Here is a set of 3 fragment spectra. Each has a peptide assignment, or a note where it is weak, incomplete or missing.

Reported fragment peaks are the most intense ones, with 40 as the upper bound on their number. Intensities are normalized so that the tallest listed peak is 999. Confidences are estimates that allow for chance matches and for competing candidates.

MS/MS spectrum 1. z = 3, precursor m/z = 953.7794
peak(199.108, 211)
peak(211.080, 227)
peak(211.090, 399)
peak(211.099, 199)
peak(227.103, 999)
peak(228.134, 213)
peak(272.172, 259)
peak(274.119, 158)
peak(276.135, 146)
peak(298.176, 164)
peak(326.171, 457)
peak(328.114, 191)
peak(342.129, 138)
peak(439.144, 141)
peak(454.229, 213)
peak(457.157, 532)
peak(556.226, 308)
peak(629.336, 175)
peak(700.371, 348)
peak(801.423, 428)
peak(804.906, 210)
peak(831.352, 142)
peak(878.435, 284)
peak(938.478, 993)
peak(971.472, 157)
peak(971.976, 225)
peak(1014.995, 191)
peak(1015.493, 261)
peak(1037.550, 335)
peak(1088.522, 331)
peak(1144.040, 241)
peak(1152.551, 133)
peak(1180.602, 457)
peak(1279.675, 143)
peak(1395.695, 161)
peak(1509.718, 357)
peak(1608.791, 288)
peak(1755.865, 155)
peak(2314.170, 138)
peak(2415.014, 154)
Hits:
#1 DDPEVQFSWFVDDVE(me)VHTAQTQPR [fairly high, 90%]
PTMs: methylation on E15; Molecular formula: C127H183N33O43; Monoisotopic mass: 2858.3148 Da; Bond coverage: 17 of 23; Measured neutral mass: 2858.316 Da
Peak identities: {"199.108": "int PE-CO", "227.103": "int PE", "228.134": "int VQ", "272.172": "y2+", "274.119": "int SW", "276.135": "int QF", "326.171": "int PEV", "328.114": "b3+", "342.129": "int DPE", "439.144": "b4-H2O+", "454.229": "int PEVQ", "457.157": "b4+", "556.226": "b5+", "629.336": "y5+", "700.371": "y6+", "801.423": "y7+", "804.906": "y14++", "831.352": "b7+", "878.435": "y15++", "938.478": "y8+", "971.472": "y16++", "971.976": "y16++ isotope", "1014.995": "y17++", "1015.493": "y17++ isotope", "1037.550": "y9+", "1088.522": "y18++", "1144.040": "y19-NH3++", "1152.551": "y19++", "1180.602": "y10+", "1279.675": "y11+", "1509.718": "y13+", "1608.791": "y14+", "1755.865": "y15+"}

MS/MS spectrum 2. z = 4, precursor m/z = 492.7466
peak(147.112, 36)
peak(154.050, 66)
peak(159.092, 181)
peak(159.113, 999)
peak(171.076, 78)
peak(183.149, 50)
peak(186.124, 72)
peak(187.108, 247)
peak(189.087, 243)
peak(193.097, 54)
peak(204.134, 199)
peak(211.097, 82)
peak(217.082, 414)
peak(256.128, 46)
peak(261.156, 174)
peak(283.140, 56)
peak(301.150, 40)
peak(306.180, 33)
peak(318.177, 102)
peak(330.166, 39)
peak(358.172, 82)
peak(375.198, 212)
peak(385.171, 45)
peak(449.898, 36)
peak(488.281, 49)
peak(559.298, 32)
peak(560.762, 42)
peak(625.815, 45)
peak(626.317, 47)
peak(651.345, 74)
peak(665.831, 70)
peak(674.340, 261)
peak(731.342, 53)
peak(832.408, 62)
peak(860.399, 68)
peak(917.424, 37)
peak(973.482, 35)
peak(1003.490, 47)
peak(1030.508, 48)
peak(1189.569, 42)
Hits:
#1 SVNGIPVPPDQLEDMAER as its M+1 isotope [very low, 35%]
Measured neutral mass: 1966.957 Da (M+1 peak)
Peak identities: {"159.113": "a2+", "187.108": "b2+", "283.140": "b3-H2O+", "301.150": "b3+", "358.172": "b4+", "375.198": "y3+"}

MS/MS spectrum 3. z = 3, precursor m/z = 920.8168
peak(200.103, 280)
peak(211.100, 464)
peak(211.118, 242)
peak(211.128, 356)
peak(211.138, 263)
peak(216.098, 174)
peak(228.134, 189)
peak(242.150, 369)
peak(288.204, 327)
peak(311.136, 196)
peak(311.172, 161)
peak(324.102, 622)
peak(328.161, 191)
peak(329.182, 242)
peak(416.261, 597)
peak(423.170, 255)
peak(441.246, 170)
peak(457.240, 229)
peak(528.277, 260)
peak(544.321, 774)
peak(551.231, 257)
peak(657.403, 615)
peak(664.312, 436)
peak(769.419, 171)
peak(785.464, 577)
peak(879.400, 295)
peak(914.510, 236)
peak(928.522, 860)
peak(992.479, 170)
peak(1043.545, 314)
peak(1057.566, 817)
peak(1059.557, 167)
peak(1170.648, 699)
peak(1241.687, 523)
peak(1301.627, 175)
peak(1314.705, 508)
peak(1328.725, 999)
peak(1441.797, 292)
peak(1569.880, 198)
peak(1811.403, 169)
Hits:
#1 YC(cam)VQLSQIQAQISALEE(me)QLQQIR [medium, 70%]
#2 YC(cam)VQLSQIQAQISALE(me)EQLQQIR [very low, 15%]
The doubt is over which residue is modified.
Organism: Homo sapiens; Measured neutral mass: 2759.429 Da
Peak identities (top candidate): {"200.103": "int QA", "216.098": "int SQ", "228.134": "int VQ", "242.150": "int QL", "288.204": "y2+", "311.172": "int QLS-H2O", "324.102": "b2+", "328.161": "int QAQ", "329.182": "int QLS", "416.261": "y3+", "423.170": "b3+", "441.246": "int QIQA", "457.240": "int QLSQ", "544.321": "y4+", "551.231": "b4+", "657.403": "y5+", "664.312": "b5+", "785.464": "y6+", "879.400": "b7+", "928.522": "y7+", "992.479": "b8+", "1057.566": "y8+", "1170.648": "y9+", "1241.687": "y10+", "1301.627": "b11-H2O+", "1328.725": "y11+", "1441.797": "y12+"}

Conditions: The sample was prepared from Homo sapiens. Protein digestion was performed with trypsin. Fragmentation: HCD; instrument: Q Exactive HF.